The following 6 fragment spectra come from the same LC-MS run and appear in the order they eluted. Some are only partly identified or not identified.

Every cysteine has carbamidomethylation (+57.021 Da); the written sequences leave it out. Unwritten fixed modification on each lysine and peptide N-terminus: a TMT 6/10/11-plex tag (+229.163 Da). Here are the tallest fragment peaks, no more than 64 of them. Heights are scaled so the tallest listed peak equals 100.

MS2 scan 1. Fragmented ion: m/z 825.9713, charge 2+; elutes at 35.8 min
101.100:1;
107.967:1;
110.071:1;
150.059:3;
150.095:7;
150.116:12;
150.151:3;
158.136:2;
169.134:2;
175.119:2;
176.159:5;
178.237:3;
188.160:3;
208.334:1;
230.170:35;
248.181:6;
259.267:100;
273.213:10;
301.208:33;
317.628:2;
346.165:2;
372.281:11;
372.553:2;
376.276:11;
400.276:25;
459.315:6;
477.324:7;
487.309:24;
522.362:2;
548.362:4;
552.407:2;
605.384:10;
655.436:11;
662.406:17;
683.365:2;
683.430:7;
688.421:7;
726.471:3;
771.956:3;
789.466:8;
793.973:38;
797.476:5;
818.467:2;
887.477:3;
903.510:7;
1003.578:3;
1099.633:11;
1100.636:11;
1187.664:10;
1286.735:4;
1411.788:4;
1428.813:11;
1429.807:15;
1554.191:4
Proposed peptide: AVSPVNTM[Oxidation]GATK picked at isotope +1 [high, 99%]
Formula: C65[13C]8H126N16[15N]2O22S
Peak annotations: 376.276 y1; 477.324 y2; 548.362 y3; 605.384 y4; 301.208 b1; 400.276 b2; 487.309 b3; 683.430 b5; 797.476 b6; 688.421 y5-CH4SO; 789.466 y6-CH4SO; 903.510 y7-CH4SO; 1099.633 y9-CH4SO; 273.213 a1; 372.281 a2; 459.315 a3; 655.436 a5; 230.170 intact tag; 1100.636 y9-CH4SO isotope

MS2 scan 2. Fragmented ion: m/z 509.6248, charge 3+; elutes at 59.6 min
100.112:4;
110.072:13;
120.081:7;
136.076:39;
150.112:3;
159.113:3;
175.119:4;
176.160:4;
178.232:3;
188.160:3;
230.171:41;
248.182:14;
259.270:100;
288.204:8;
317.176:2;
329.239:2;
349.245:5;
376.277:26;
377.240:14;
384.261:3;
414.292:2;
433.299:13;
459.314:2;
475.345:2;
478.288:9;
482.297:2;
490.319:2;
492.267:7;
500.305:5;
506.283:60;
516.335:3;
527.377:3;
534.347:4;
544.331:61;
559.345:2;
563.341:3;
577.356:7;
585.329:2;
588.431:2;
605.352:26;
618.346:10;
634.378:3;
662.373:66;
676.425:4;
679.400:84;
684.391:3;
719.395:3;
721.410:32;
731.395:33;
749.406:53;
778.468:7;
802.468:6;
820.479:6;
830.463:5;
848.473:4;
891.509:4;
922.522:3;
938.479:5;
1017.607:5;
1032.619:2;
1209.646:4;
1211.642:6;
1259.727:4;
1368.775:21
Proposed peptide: FEVGSVYT[Dehydrated]GK [medium, 65%]; else something unlisted [very low, 35%]
Peak annotations: 376.277 y1; 433.299 y2; 516.335 y3; 679.400 y4; 778.468 y5; 922.522 y7; 377.240 b1; 506.283 b2; 605.352 b3; 662.373 b4; 749.406 b5; 848.473 b6; 731.395 b5-H2O; 830.463 b6-H2O; 349.245 a1; 478.288 a2; 577.356 a3; 634.378 a4; 721.410 a5; 820.479 a6; 120.081 imm(F); 136.076 imm(Y); 230.171 intact tag

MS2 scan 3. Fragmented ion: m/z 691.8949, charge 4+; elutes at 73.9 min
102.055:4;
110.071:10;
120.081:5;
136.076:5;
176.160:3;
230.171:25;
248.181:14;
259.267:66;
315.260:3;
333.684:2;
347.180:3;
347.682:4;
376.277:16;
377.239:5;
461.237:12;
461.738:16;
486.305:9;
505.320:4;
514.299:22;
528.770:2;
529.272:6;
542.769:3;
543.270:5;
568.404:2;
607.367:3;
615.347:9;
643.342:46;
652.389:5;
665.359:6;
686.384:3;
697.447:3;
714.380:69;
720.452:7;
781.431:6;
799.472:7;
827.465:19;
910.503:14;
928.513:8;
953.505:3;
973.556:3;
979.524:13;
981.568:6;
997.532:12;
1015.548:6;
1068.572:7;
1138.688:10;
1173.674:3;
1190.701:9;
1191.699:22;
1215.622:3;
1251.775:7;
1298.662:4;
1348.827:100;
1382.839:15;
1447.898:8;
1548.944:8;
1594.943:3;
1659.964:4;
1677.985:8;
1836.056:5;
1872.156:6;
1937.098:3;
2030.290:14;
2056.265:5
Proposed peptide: FHEALTSAETVPLKEFEK picked at isotope +1 [high, 99%]
Formula: C119[13C]12H206N25[15N]3O36
Peak annotations: 376.277 y1; 505.320 y2; 652.389 y3; 781.431 y4; 1138.688 y5; 1251.775 y6; 1348.827 y7; 1447.898 y8; 1548.944 y9; 1677.985 y10; 1836.056 y12; 1937.098 y13; 377.239 b1; 514.299 b2; 643.342 b3; 714.380 b4; 827.465 b5; 928.513 b6; 1015.548 b7; 1215.622 b9; 1659.964 y10-H2O; 910.503 b6-H2O; 997.532 b7-H2O; 1068.572 b8-H2O; 1298.662 b10-H2O; 486.305 a2; 615.347 a3; 686.384 a4; 799.472 a5; 568.404 int PLK; 697.447 int PLKE; 973.556 int PLKEFE; 102.055 imm(E); 110.071 imm(H); 120.081 imm(F); 230.171 intact tag

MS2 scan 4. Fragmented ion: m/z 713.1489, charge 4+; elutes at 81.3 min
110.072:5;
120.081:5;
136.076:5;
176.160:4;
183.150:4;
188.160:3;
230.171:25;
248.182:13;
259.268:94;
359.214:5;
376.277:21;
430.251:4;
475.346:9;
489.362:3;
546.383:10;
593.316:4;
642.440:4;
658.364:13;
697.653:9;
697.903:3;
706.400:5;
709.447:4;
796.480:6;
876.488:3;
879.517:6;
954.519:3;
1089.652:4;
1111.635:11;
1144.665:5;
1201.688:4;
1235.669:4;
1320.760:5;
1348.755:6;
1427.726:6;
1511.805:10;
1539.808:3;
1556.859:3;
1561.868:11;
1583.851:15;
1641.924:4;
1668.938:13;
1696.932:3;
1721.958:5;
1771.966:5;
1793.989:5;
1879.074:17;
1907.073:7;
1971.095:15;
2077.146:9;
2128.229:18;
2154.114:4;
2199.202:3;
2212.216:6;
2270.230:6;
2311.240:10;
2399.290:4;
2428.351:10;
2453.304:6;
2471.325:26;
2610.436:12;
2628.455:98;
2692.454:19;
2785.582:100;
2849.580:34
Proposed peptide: no confident match

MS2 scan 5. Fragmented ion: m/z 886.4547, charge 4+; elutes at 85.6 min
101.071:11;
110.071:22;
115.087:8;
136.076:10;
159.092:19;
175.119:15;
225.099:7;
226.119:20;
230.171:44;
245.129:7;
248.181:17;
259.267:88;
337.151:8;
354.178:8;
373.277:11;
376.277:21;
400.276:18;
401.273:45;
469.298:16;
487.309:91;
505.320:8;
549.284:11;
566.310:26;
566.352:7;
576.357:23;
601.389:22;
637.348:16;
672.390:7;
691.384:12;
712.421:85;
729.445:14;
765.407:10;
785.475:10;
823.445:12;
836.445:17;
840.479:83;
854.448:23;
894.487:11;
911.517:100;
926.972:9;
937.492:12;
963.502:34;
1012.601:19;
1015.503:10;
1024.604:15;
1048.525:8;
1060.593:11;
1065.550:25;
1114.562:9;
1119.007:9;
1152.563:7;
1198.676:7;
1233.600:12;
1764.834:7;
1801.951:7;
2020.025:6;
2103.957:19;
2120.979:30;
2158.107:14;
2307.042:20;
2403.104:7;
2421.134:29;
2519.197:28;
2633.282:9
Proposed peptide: AVSPQQAIVIADQNNASIQYDQTAQAPFFR and a sodium ion in place of a proton (+21.982 Da), position not fixed by the fragments [fairly high, 90%]
Peak annotations: 175.119 y1; 566.310 y4; 637.348 y5; 765.407 y6; 836.445 y7; 937.492 y8; 1065.550 y9; 1764.834 y15; 2120.979 y18; 2307.042 y20; 2519.197 y22; 400.276 b2; 487.309 b3; 712.421 b5; 840.479 b6; 911.517 b7; 1024.604 b8; 549.284 y4-NH3; 1048.525 y9-NH3; 2103.957 y18-NH3; 2403.104 y21-NH3; 469.298 b3-H2O; 566.352 b4-H2O; 894.487 b7-NH3; 226.119 int PQ; 245.129 int PF; 354.178 int PQQ; 101.071 imm(Q); 136.076 imm(Y); 230.171 intact tag

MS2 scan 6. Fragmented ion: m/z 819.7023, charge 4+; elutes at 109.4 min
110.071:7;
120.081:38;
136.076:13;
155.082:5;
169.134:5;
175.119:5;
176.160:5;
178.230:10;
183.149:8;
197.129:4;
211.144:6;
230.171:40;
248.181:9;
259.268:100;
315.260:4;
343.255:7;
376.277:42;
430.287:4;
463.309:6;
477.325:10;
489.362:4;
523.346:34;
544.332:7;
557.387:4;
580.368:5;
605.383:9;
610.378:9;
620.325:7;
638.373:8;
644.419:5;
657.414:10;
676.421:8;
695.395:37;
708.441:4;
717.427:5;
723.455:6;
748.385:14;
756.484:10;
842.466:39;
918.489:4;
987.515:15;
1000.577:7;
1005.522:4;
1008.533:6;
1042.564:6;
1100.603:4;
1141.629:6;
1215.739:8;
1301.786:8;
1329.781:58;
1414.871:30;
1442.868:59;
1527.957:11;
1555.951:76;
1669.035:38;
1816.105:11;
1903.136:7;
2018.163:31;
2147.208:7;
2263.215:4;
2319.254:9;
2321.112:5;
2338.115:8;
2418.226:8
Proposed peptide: ISLGEKENILLFSDEN[Deamidated]GIFGDFK picked at isotope +2 [fairly high, 85%]; else something unlisted [very low, 15%]
Formula: C142[13C]12H240N29[15N]3O45
Peak annotations: 376.277 y1; 523.346 y2; 638.373 y3; 695.395 y4; 842.466 y5; 343.255 b1; 430.287 b2; 1215.739 b7; 1329.781 b8; 1442.868 b9; 1555.951 b10; 1669.035 b11; 1816.105 b12; 1903.136 b13; 2018.163 b14; 2147.208 b15; 2319.254 b17; 1000.577 b14-H2O 2+; 315.260 a1; 1301.786 a8; 1414.871 a9; 1527.957 a10; 544.332 int GEK; 657.414 int LGEK; 120.081 imm(F); 230.171 intact tag

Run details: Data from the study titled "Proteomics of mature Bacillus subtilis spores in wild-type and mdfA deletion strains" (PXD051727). Derived from Bacillus subtilis PY79. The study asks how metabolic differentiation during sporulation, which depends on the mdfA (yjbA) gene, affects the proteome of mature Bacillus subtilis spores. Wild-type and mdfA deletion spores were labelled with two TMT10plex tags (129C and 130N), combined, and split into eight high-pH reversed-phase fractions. Experimental condition: strain: PY79; material: mature spores; extract: high pH reversed-phase peptide fraction; fraction: 5. Proteins were subjected to digestion with trypsin. Acquisition was done on Orbitrap Fusion.